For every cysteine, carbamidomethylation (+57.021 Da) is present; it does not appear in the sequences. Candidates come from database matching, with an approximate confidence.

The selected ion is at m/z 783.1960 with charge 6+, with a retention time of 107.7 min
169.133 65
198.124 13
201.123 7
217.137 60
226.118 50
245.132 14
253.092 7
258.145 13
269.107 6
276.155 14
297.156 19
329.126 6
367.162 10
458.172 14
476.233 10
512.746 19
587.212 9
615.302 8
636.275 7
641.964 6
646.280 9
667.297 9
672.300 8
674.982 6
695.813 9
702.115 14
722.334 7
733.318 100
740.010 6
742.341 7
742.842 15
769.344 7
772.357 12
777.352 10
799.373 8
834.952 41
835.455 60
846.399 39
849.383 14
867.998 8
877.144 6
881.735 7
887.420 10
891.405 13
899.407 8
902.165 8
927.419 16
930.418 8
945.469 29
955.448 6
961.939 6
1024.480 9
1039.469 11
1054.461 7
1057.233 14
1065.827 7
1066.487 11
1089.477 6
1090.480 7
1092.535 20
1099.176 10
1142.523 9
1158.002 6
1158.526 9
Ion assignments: 217.137 is a2, 245.132 is b2, 258.145 is y2-18, 276.155 is y2, 297.156 is int. PQA, 329.126 is int. PCA, 367.162 is y6^2+, 458.172 is int. PCAE, 476.233 is y4, 587.212 is int. PCAEE, 615.302 is y10^2+, 646.280 is int. PQASFD, 733.318 is y6, 742.341 is y38^6+, 772.357 is y13^2+, 846.399 is y7, 849.383 is b15-17^2+, 899.407 is b16-18^2+, 945.469 is y8, 1065.827 is y27^3+, 1089.477 is y18^2+, 1092.535 is y9, 1142.523 is y29^3+, 1158.002 is y19^2+
Match: IMPQASFDQLHMVSETVHDVLHACCKDEQGHFVLPCAEEK at M+1
Match probability: 0.90
Modifications: only the fixed ones | Calculated monoisotopic mass: 4692.1328 Da | Share of listed intensity explained: 45% | Bonds covered: 13 of 39 | Precursor neutral mass: 4693.132 Da (M+1 peak)

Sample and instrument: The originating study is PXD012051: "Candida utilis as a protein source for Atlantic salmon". The sample was prepared from Salmo salar. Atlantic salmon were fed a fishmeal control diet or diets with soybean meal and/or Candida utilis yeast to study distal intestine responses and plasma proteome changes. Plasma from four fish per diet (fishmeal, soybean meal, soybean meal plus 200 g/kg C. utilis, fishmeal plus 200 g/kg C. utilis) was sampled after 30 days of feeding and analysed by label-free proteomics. Proteolysis: trypsin. Instrument of acquisition: Q Exactive.